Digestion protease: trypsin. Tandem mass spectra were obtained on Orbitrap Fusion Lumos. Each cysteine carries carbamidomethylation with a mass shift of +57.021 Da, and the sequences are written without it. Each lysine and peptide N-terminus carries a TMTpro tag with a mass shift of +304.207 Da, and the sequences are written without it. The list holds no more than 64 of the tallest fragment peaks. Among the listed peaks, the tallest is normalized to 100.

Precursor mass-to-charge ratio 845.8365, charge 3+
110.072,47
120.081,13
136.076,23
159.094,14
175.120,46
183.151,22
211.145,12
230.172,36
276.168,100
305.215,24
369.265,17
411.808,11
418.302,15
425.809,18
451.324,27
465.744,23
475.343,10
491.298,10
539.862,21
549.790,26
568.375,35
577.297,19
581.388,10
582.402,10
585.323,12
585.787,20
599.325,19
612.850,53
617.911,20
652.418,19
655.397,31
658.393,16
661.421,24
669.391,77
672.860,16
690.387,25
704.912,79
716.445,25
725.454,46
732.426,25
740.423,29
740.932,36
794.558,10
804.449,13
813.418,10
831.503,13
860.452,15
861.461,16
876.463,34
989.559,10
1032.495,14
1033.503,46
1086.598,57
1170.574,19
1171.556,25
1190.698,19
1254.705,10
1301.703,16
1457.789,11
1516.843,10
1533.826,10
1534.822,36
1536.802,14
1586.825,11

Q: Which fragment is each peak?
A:
mz,ion
175.120,y1
276.168,y2
577.297,y5
690.387,y6
876.463,y7
989.559,y8
1086.598,y9
1301.703,y11
1457.789,y13
1586.825,y14
369.265,b1^2
425.809,b2^2
475.343,b3^2
539.862,b4^2
568.375,b5^2
617.911,b6^2
661.421,b7^2
725.454,b8^2
599.325,y10-NH3^2
652.418,b7-H2O^2
716.445,b8-H2O^2
159.094,imm W
305.215,intact tag

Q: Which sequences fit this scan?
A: KIVEGVSQPIWLVSDTR [0.99]